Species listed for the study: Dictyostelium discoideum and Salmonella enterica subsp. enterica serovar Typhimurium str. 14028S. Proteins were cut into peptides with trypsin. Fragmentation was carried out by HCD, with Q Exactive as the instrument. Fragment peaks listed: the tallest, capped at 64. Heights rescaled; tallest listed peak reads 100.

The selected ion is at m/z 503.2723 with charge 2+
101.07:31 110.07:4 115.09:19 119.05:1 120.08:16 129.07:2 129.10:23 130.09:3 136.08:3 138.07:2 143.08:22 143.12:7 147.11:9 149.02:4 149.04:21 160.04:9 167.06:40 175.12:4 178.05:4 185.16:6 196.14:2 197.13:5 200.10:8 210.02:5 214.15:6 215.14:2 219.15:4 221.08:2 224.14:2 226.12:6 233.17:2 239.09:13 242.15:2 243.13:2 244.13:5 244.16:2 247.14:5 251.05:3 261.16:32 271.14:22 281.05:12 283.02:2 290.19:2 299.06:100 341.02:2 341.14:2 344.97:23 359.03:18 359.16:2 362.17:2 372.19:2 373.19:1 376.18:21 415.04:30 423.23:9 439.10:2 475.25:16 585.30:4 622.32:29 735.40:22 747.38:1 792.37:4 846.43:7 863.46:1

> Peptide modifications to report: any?
None to report.

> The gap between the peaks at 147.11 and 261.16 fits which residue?
A residue mass of 114.04, that of asparagine (N), matches the observed gap of 114.05.

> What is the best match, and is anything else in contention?
AAQLFVDNK (firm, 99%)

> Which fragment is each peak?
* 101.07 = immonium Q
* 115.09 = a2
* 120.08 = immonium F
* 129.10 = y1-H2O
* 130.09 = y1-NH3
* 143.08 = b2
* 147.11 = y1
* 244.13 = y2-NH3
* 261.16 = y2
* 271.14 = b3
* 359.16 = y3-NH3
* 362.17 = FVD internal
* 376.18 = y3
* 423.23 = y7-H2O^2
* 475.25 = y4
* 622.32 = y5
* 735.40 = y6
* 846.43 = y7-NH3
* 863.46 = y7

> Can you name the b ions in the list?
b2 and b3.

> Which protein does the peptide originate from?
Eukaryotic translation initiation factor 4 gamma (eif4g, Q553R3, Dictyostelium discoideum), residues 1334 to 1342.

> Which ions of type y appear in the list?
y1, y2, y3, y4, y5, y6 and y7.

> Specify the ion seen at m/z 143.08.
That peak, m/z 143.08, is b2: the first 2 residues (AA), charge 1+.